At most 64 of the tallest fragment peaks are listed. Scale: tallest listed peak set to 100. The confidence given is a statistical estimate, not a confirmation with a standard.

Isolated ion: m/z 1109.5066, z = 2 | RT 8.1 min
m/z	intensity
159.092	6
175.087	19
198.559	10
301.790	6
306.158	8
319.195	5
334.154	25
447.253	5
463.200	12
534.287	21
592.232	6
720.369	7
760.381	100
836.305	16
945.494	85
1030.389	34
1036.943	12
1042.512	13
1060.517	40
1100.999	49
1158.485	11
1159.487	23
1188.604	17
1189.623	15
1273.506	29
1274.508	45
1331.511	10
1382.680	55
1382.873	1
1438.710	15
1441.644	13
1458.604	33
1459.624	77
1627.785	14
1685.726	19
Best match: FWEEEDGHKDGKPESQTAK, 0.99
Modified residues: none | Theoretical neutral mass: 2216.9974 Da | Protein: RTA1 domain protein (SMACR_03520, A0A8S9A5E0) | Residues: 320-338 | Organism: Sordaria macrospora | Observed mass: 2216.999 Da | Order taken from the database: F1-W2, E5-D6, G7-H8, G11-K12, P13-E14, T17-K19
Explained peaks:
* 159.09 = imm W
* 306.16 = a2
* 319.20 = y3
* 334.15 = b2
* 447.25 = y4
* 463.20 = b3
* 534.29 = y5
* 592.23 = b4
* 760.38 = y7
* 836.31 = b6
* 945.49 = y9
* 1030.39 = b8
* 1042.51 = y10-H2O
* 1060.52 = y10
* 1101.00 = precursor-NH3++
* 1158.49 = b9
* 1188.60 = y11
* 1273.51 = b10
* 1274.51 = b10 13C
* 1382.68 = y13
* 1458.60 = b12

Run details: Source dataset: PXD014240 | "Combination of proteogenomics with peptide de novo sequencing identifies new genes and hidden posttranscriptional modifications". Sample organism: Sordaria macrospora. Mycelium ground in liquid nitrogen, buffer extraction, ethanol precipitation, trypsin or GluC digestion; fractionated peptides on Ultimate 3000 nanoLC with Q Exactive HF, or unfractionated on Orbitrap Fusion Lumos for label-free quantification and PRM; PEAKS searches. The sample was digested using trypsin.